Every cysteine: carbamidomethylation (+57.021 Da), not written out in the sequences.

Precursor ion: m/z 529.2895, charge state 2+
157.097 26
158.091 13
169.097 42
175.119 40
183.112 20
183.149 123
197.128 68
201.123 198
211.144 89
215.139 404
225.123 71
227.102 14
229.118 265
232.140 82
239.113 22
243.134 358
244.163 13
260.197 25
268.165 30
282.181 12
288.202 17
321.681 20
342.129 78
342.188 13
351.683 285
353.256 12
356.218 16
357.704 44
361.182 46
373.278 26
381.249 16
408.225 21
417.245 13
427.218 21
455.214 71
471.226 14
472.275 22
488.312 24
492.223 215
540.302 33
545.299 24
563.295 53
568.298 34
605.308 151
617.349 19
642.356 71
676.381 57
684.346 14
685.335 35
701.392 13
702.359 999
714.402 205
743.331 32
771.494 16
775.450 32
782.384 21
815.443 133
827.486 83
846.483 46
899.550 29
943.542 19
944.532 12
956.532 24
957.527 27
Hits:
1) ELLPLMEGR | high
Elemental formula: C46H80N12O14S | Matched intensity: 61% | Backbone bonds with an ion: 7 of 8 | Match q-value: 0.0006 | Protein: Enoyl-[acyl-carrier-protein] reductase [NADH] FabI (fabI, O67505) | Location: 129-137 | Species: Aquifex aeolicus
Marked peaks:
157.097 26 unknown
158.091 13 y1-NH3
169.097 42 unknown
175.119 40 y1
183.112 20 unknown
183.149 123 int(LP-CO)
197.128 68 unknown
201.123 198 unknown
211.144 89 int(LP)
215.139 404 a2
225.123 71 b2-H2O
227.102 14 unknown
229.118 265 unknown
232.140 82 y2
239.113 22 unknown
243.134 358 b2
244.163 13 unknown
260.197 25 unknown
268.165 30 unknown
282.181 12 unknown
288.202 17 unknown
321.681 20 unknown
342.129 78 unknown
342.188 13 unknown
351.683 285 y6²⁺
353.256 12 unknown
356.218 16 b3
357.704 44 unknown
361.182 46 y3
373.278 26 unknown
381.249 16 unknown
408.225 21 y7²⁺
417.245 13 unknown
427.218 21 unknown
455.214 71 unknown
471.226 14 int(PLME)
472.275 22 unknown
488.312 24 unknown
492.223 215 y4
540.302 33 unknown
545.299 24 unknown
563.295 53 unknown
568.298 34 unknown
605.308 151 y5
617.349 19 unknown
642.356 71 unknown
676.381 57 unknown
684.346 14 y6-H2O
685.335 35 y6-NH3
701.392 13 unknown
702.359 999 y6
714.402 205 unknown
743.331 32 unknown
771.494 16 unknown
775.450 32 unknown
782.384 21 unknown
815.443 133 y7
827.486 83 unknown
846.483 46 unknown
899.550 29 unknown
943.542 19 unknown
944.532 12 unknown
956.532 24 unknown
957.527 27 unknown
Another precursor seems to contribute: VELPEDILK/2 at m/z 528.30, with 229.118 = b2; 260.197 = y2; 373.278 = y3; 568.298 = b5; 617.349 = y5; 714.402 = y6; 827.486 = y7; 956.532 = y8

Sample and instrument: The sample was prepared from Aquifex aeolicus. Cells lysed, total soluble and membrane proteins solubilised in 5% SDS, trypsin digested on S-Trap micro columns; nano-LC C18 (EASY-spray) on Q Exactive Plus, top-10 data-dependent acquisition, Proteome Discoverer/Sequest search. Sample conditions: strain: VF5; material: cells; medium: SME mineral medium with thiosulfate under H2/CO2; time: late exponential phase; extract: total protein extract (5% SDS), S-Trap digestion. Proteins were subjected to digestion with trypsin. Fragmented by HCD.